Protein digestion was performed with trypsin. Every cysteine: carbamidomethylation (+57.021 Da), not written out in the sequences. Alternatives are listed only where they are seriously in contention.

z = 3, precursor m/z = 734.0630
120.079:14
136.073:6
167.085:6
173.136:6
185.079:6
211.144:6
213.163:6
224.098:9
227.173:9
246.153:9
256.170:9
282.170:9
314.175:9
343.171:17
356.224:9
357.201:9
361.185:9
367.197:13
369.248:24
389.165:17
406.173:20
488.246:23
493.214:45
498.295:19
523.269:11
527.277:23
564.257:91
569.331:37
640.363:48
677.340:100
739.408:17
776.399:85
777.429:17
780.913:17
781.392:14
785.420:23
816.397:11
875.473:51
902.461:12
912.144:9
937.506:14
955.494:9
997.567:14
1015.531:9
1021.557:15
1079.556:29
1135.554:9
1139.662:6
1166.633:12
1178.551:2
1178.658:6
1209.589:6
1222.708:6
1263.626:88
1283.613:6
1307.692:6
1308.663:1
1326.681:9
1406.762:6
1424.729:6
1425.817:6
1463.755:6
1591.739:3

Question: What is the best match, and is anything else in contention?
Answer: AALLEAAPSLPSGFVVLASCAR - 0.99

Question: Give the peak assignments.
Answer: imm(F) = 120.079, LP internal = 211.144, LL internal = 227.173, y2 = 246.153, b3 = 256.170, b4 = 369.248, y3-NH3 = 389.165, PSGFV internal = 488.246, y4 = 493.214, b5 = 498.295, y5 = 564.257, b6 = 569.331, b7 = 640.363, y6 = 677.340, y7 = 776.399, y15++ = 780.913, y8 = 875.473, y10 = 1079.556, b13 = 1178.658, b14-H2O = 1307.692, b15-H2O = 1406.762, y14 = 1463.755

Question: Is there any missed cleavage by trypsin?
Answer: Zero missed sites.

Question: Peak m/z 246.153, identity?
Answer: The ion y2 accounts for m/z 246.153: the last 2 residues (AR), charge 1+.

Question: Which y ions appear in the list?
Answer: y2, y4, y5, y6, y7, y8, y10, y14 and y15.

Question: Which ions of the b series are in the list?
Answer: b3, b4, b5, b6, b7 and b13.